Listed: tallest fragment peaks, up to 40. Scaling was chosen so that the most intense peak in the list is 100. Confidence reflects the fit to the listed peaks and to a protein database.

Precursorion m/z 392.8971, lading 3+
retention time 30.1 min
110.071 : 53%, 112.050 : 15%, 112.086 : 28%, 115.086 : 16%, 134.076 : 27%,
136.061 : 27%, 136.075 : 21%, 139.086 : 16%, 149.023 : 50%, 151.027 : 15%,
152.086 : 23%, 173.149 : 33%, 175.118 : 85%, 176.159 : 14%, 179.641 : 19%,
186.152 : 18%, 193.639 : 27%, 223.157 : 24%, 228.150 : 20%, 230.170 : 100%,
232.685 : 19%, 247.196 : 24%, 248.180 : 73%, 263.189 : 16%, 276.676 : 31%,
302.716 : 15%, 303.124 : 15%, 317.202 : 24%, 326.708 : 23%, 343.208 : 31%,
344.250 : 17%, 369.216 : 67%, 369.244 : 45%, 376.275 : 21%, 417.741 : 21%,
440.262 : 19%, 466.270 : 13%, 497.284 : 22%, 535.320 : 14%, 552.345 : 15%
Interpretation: [+229.1629]-RPS[-18.0106]QGPPAR
How sure: strong
Elemental formula: C48[13C]4H86N17[15N]O13 | Matched intensity: 41% | Bonds covered: 7 of 8 | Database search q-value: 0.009 | Protein match: 182 kDa tankyrase-1-binding protein (TNKS1BP1, Q9C0C2) | Position in protein: 1543-1551 | Species: Homo sapiens | Residues the ladder does not order: P2-S3
Ion assignments: 112.086 is R-NH3 immonium, 175.118 is y1, 193.639 is b1++, 230.170 is whole tag, 276.676 is b3++, 343.208 is y3, 369.216 is b5++, 417.741 is b6++, 440.262 is y4, 466.270 is b7++, 497.284 is y5, 535.320 is b3-NH3, 552.345 is b3

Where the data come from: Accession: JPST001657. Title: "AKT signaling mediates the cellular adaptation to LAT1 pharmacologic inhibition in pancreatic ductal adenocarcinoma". The sample was sourced from Homo sapiens. Proteolysis was carried out with trypsin. The spectra were recorded on Q Exactive.